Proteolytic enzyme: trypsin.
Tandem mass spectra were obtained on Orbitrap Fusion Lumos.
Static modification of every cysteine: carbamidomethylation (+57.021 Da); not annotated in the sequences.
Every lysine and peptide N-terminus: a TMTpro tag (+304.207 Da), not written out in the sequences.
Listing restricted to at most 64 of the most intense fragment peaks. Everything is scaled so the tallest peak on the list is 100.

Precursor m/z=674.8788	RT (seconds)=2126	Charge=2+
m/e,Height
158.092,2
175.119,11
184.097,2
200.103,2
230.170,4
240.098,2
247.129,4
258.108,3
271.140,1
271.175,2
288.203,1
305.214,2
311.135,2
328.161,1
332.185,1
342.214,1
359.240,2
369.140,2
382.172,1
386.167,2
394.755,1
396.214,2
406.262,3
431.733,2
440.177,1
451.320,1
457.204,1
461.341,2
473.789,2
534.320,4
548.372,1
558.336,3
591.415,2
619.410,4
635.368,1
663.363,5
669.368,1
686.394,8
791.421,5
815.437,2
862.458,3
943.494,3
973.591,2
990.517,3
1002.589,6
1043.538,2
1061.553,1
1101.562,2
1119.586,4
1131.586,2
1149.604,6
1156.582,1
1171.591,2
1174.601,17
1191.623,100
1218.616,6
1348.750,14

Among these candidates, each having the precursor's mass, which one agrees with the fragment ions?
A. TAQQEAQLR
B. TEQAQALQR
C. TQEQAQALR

Candidate C. Compare the matched b and y ions: 6 for A, 6 for B and 14 for C.

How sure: 0.99
Ions assigned:
175.119 → y1
288.203 → y2
359.240 → y3
558.336 → y5
686.394 → y6
815.437 → y7
943.494 → y8
406.262 → b1
534.320 → b2
663.363 → b3
791.421 → b4
862.458 → b5
990.517 → b6
1061.553 → b7
158.092 → y1-NH3
271.175 → y2-NH3
342.214 → y3-NH3
669.368 → y6-NH3
1043.538 → b7-H2O
635.368 → a3
1348.750 → parent
271.140 → internal AQA
328.161 → internal QAQ
386.167 → internal QEQ
457.204 → internal QEQA
305.214 → cleaved tag